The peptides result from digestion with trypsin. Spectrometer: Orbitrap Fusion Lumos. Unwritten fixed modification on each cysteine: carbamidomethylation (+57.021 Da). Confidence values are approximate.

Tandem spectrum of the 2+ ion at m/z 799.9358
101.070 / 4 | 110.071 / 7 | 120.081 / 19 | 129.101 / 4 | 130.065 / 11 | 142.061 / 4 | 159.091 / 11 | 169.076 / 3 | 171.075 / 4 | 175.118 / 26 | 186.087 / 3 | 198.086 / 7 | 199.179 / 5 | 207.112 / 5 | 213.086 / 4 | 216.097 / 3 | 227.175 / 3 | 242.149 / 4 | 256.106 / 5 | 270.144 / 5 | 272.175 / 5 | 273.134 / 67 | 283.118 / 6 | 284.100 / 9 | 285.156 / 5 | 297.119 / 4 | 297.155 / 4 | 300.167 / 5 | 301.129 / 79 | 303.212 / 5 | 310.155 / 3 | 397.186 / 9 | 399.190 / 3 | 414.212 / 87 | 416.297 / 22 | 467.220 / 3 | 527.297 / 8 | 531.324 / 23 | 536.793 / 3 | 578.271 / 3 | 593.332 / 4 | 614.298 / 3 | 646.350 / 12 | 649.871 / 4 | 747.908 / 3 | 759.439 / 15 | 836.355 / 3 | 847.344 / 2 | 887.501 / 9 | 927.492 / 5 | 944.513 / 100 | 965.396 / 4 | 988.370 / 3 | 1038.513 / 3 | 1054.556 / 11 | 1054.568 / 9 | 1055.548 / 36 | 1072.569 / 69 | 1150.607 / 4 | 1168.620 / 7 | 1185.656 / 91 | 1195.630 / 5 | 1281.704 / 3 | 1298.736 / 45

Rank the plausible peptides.
NWLLQGQLDDIKR
Assignment confidence: confident, 99%
Close rivals: none

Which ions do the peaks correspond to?
- imm(Q), 101.07
- imm(W), 159.09
- y1, 175.12
- internal-QG, 186.09
- internal-LL-CO, 199.18
- internal-LL, 227.18
- internal-LQ, 242.15
- internal-WL-CO, 272.18
- a2, 273.13
- b2-H2O, 283.12
- b2-NH3, 284.10
- internal-WL, 300.17
- b2, 301.13
- y2, 303.21
- b3-NH3, 397.19
- b3, 414.21
- y3, 416.30
- b4, 527.30
- y4, 531.32
- y9^2, 536.79
- y10^2, 593.33
- y5, 646.35
- y11^2, 649.87
- y6, 759.44
- y8-NH3, 927.49
- y8, 944.51
- y9-H2O, 1054.57
- y9-NH3, 1055.55
- y9, 1072.57
- y10-NH3, 1168.62
- y10, 1185.66
- y11-NH3, 1281.70
- y11, 1298.74

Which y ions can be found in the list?
y1, y2, y3, y4, y5, y6, y8, y9, y10 and y11.

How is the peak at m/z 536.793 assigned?
The ion y9^2 accounts for m/z 536.793: the last 9 residues (QGQLDDIKR), charge 2+.

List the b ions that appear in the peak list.
b2, b3 and b4.